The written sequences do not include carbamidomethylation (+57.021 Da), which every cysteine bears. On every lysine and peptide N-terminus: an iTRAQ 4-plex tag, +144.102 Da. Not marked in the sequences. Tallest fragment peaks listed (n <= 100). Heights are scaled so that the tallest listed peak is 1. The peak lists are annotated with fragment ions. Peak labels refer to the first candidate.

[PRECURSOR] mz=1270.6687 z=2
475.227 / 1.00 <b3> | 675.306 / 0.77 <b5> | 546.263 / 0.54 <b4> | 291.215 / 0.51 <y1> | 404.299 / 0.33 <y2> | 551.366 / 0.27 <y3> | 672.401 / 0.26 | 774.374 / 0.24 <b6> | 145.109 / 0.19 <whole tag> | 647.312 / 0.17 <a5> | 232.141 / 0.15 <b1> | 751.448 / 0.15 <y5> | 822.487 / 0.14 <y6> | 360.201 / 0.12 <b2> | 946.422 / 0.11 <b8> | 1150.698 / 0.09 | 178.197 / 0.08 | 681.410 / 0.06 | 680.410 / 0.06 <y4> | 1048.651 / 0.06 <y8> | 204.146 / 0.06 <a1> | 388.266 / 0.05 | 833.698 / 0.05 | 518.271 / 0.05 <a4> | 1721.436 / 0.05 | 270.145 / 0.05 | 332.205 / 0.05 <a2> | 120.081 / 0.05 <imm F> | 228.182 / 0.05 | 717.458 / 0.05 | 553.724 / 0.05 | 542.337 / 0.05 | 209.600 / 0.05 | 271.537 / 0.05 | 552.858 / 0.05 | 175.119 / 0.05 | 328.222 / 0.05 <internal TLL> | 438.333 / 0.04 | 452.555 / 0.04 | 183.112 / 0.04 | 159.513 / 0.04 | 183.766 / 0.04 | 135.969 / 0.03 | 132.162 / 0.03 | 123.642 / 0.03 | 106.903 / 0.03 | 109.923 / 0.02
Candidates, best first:
- SQDAEVGDGTTSVTLLAAEFLK (99%)
Calculated mass: 2539.3261 Da
Cleavages seen: 14 of 21
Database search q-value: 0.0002
Protein match: T-complex protein 1 subunit eta (Cct7, P80313)
Protein's organism: Mus musculus
Measured neutral mass: 2539.323 Da

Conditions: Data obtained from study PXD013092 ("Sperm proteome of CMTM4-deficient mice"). Taxon: Mus musculus. Sample details: material: sperm; itraq mix: Cmtm4 knockout and wild type. The sample was digested using trypsin. Analysis was carried out on Q Exactive.